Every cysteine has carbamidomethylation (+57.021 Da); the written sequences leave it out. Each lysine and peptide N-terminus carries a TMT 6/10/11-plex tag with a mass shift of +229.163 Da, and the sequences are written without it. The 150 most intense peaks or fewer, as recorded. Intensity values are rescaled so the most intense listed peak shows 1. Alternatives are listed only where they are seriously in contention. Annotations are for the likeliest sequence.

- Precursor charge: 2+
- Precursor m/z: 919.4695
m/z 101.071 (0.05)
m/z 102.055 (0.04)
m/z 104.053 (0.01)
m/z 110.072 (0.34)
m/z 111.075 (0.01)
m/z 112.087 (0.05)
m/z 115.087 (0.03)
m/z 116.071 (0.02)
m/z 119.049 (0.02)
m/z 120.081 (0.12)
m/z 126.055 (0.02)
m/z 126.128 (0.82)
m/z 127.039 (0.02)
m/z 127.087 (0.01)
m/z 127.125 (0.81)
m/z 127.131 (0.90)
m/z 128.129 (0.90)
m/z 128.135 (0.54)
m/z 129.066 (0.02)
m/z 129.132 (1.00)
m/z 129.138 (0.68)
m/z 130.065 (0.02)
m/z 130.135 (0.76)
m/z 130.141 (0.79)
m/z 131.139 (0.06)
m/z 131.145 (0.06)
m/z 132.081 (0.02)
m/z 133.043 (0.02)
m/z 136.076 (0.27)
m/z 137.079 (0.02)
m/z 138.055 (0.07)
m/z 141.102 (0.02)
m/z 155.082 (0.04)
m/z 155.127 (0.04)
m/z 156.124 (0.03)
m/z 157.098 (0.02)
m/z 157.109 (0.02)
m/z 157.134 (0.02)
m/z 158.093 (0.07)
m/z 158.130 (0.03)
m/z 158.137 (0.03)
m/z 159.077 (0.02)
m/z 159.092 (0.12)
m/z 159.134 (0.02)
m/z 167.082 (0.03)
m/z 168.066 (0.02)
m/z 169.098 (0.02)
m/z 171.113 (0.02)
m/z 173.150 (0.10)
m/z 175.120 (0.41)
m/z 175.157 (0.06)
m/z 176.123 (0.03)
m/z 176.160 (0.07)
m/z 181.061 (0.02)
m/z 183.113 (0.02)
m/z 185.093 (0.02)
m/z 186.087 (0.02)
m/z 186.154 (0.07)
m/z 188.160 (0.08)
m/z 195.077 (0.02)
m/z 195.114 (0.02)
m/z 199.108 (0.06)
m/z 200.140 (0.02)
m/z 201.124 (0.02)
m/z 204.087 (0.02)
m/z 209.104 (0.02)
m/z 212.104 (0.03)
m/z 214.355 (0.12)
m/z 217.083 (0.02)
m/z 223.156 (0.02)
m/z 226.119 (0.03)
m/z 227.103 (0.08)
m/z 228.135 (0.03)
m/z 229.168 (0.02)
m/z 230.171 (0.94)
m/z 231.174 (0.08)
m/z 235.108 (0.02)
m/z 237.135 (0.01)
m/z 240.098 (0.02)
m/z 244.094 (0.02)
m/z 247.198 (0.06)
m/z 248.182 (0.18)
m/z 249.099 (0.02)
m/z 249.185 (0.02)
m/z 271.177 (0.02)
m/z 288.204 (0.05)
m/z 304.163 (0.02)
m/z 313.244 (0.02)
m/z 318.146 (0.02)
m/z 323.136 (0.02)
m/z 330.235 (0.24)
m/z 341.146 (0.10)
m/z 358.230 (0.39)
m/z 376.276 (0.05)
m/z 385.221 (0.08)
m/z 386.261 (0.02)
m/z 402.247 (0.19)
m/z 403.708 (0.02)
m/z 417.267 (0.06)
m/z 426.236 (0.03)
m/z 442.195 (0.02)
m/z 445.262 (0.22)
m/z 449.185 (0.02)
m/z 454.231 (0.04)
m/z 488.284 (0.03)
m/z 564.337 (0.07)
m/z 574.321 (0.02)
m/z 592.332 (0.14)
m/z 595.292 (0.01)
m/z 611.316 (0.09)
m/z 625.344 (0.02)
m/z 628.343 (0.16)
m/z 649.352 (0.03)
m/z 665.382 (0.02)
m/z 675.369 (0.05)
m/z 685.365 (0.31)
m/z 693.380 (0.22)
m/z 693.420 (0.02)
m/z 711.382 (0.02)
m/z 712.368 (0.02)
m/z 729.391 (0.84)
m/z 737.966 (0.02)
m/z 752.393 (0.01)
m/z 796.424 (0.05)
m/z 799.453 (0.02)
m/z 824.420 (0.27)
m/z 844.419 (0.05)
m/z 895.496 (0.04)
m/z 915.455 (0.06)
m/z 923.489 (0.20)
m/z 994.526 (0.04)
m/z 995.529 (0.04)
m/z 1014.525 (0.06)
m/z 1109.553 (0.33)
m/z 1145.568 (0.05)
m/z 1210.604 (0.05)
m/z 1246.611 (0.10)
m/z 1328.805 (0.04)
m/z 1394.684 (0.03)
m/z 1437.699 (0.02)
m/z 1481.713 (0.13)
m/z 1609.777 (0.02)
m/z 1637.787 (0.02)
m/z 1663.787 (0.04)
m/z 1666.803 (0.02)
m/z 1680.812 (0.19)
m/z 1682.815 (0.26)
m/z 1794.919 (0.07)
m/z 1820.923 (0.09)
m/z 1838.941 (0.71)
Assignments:
y1: 175.120
y2: 288.204
y3: 402.247
y5: 628.343
y6: 729.391
y7: 844.419
y8: 915.455
y9: 1014.525
y10: 1145.568
y11: 1246.611
b1: 358.230
b2: 445.262
b3: 592.332
b4: 693.380
b5: 824.420
b6: 923.489
b7: 994.526
b8: 1109.553
b9: 1210.604
y1-H2O: 157.109
y1-NH3: 158.093
y2-NH3: 271.177
y3-NH3: 385.221
y5-NH3: 611.316
y6-H2O: 711.382
y6-NH3: 712.368
b3-H2O: 574.321
b4-H2O: 675.369
a1: 330.235
a2: 417.267
a3: 564.337
a4: 665.382
a5: 796.424
a6: 895.496
VA internal: 171.113
TP internal: 199.108
NL-CO internal: 200.140
DT internal: 217.083
PE internal: 227.103
NL internal: 228.135
SF internal: 235.108
EN internal: 244.094
PEN-H2O internal: 323.136
PEN internal: 341.146
TPEN internal: 442.195
PENL internal: 454.231
imm Q: 101.071
imm E: 102.055
imm M: 104.053
imm R-NH3: 112.087
imm F: 120.081
intact tag: 230.171
reporter: 126.128
reporter: 127.125
reporter: 127.131
reporter: 128.129
reporter: 128.135
reporter: 129.132
reporter: 129.138
reporter: 130.135
reporter: 130.141
reporter: 131.139
reporter: 131.145
y1 13C: 176.123
intact tag 13C: 231.174
b7 13C: 995.529
Proposed peptide: QSFTMVADTPENLR (almost certain, 99%)
Modifications: only the fixed ones; Formula: C76[13C]4H129N20[15N]O26S; Protein: LIM and SH3 domain protein 1 (LASP1, Q14847); Protein positions: 60-73; Protein's organism: Homo sapiens; Precursor neutral mass: 1836.924 Da

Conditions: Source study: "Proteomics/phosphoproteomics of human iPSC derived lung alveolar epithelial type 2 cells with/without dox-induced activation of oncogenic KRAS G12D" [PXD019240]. The sample was obtained from Homo sapiens. Experimental condition: strain: iPSC line with NKX2-1 GFP and SFTPC tdTomato reporters; material: iPSC-derived alveolar epithelial type 2 cells; genotype: doxycycline-inducible KRAS G12D in AAVS1; extract: whole proteome; tmt mix: doxycycline vs vehicle. Protease used: trypsin. For these measurements the instrument was Q Exactive HF-X. Fragment m/z values are singly charged equivalents where a charge could be assigned, and as recorded otherwise.